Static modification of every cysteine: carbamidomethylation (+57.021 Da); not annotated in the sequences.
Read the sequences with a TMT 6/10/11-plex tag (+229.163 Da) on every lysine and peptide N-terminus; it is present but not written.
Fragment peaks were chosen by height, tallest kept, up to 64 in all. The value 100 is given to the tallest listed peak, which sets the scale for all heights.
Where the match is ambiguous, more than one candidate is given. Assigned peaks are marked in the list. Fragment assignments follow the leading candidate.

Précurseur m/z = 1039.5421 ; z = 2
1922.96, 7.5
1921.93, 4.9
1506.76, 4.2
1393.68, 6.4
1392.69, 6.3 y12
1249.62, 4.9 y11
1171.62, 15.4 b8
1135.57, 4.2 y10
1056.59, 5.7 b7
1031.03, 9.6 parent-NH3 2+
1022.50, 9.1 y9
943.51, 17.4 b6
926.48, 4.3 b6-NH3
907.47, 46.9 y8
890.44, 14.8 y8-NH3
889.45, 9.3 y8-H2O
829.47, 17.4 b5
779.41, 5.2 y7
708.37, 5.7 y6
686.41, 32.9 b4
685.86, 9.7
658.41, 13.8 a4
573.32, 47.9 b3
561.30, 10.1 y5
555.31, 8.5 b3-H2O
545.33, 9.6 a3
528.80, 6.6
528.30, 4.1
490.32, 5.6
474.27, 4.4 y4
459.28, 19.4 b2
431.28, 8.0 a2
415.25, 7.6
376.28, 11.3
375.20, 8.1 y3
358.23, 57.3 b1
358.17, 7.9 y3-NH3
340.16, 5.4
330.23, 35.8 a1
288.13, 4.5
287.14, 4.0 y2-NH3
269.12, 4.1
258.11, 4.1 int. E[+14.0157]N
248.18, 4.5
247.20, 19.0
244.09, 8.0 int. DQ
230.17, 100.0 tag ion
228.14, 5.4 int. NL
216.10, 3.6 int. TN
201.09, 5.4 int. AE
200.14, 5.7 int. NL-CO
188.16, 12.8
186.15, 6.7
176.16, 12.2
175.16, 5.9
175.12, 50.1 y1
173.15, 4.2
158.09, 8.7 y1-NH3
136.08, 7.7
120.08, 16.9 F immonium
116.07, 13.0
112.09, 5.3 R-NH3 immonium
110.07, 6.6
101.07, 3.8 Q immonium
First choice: QTNLE[+14.0157]NLDQAFSVAER, 90%
Calculated monoisotopic mass: 2077.0643 Da; Matched intensity: 79%; Backbone bonds with an ion: 14 of 15; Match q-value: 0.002; Source protein: Plectin (Plec, Q9QXS1); Position in protein: 361-376; Taxon: Mus musculus; Precursor neutral mass: 2077.070 Da

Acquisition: In terms of species, the sample is from Mus musculus. Sample conditions: strain: C57BL/6 background; material: tibialis anterior muscle; health: mixed: healthy and Duchenne muscular dystrophy models; time: 16 weeks of age; multiplexed genotypes: wild type, mdx, mdx52 (3 mice each); fraction: IEF fraction 41. Digestion: trypsin. Spectra were recorded on Q Exactive using HCD fragmentation.